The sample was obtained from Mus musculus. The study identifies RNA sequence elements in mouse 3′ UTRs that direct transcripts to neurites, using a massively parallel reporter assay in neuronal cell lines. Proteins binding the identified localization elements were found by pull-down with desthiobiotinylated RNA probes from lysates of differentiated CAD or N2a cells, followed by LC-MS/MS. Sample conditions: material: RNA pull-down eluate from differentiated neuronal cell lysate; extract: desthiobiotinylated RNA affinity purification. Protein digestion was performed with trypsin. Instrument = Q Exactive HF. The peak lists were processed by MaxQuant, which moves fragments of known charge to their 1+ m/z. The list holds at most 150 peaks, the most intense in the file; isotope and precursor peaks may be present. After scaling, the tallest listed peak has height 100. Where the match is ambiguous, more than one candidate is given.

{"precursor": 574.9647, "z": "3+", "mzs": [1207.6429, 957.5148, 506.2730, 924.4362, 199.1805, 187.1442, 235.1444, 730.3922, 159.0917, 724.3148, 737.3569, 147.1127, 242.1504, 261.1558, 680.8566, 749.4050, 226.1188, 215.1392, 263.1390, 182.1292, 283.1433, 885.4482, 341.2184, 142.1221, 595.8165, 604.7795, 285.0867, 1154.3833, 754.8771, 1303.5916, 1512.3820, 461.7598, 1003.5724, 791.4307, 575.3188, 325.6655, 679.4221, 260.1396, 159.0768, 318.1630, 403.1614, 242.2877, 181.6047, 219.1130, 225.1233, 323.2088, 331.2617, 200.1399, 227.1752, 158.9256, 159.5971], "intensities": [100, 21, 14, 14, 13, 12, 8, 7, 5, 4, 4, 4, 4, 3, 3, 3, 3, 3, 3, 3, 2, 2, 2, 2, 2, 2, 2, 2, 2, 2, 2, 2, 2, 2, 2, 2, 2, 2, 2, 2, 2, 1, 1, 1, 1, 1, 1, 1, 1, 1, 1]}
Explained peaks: 147.1127: y(1), 159.0917: immonium W, 187.1442: a(2), 215.1392: b(2), 226.1188: int GAP, 261.1558: y(2), 323.2088: int PPK, 403.1614: int TWD, 595.8165: y(12)-NH3²⁺, 754.8771: y(14)²⁺, 885.4482: y(9), 1207.6429: y(12)
Sequence: ITWDPPKDNGGAPINK (0.90)
Cleavages seen: 5 of 15 | Source protein: Fibronectin type-III domain-containing protein 3A (Fndc3a, Q8BX90) | Residues: 583-598 | Species: Mus musculus | Observed mass: 1721.872 Da | Residues the ladder does not order: I1-T2, W3-D4, P5-K7, D8-I14